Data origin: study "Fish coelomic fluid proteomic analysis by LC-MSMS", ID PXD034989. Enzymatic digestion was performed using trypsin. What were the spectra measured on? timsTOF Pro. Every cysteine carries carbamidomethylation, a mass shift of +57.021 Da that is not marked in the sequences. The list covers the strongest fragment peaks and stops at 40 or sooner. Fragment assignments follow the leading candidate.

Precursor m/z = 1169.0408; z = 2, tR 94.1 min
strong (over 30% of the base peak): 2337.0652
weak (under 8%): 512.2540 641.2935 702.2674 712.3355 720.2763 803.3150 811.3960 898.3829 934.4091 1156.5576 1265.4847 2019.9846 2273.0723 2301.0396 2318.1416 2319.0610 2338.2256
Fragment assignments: 512.2540 y4; 641.2935 y5; 702.2674 b8-H2O; 712.3355 y6; 720.2763 b8; 803.3150 b9-H2O; 811.3960 y7; 934.4091 b10; 2337.0652 p
Potential peptides:
1. GGDSSTQSTIM[Oxidation]VFQAVAEYMAK (0.90)
Mods: oxidation on M11 | Calculated mass: 2336.0664 Da | Mass error: +0.3 ppm | Bond coverage: 6 of 21 | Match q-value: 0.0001 | Precursor neutral mass: 2336.067 Da | Order not shown by the fragments: G1-S8, T9-I10, M11-A15, Y19-K22